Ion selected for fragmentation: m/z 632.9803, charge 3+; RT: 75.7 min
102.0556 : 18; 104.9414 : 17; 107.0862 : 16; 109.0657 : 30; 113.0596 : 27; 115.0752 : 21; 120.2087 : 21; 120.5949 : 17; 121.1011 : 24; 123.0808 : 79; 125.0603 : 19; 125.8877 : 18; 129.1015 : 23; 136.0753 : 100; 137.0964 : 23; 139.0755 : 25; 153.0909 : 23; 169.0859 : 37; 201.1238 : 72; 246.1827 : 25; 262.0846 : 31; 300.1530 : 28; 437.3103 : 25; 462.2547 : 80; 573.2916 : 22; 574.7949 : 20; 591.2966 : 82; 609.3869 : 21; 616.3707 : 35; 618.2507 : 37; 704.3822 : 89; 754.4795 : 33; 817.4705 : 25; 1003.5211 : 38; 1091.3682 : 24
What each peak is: 246.1827 y2 +VK; 462.2547 y4 +SE; 591.2966 y5 +E; 704.3822 y6 +I; 817.4705 y7 +I; 1003.5211 y9 +GE; 262.0846 b2 +NM[+15.9949]; 618.2507 b5 +IQD; 129.1015 y1-H2O; 573.2916 y5-H2O; 300.1530 LGE internal; 102.0556 immonium E; 136.0753 immonium Y
Best candidate: NM[+15.9949]IQDYLGEIIESEVK - 99%
Mods: oxidation on M2; Theoretical neutral mass: 1895.9186 Da; Share of listed intensity explained: 49%; Backbone bonds with an ion: 8 of 15; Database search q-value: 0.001; Protein's organism: Clostridioides difficile; Observed mass: 1895.919 Da; Order taken from the database: N1-M2, I3-D5, Y6-L7, G8-E9, S13-E14, V15-K16

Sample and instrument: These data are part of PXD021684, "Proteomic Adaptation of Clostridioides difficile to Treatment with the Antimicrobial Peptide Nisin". The sample was prepared from Clostridioides difficile 630. Sample conditions: strain: 630Δerm; genotype: wild type; material: cells; medium: brain heart infusion; treatment: none (control, before nisin); time: 0 min; extract: membrane fraction; method: Q Exactive, top10 DDA. Proteins were subjected to digestion with trypsin. The peptide ions were fragmented by HCD.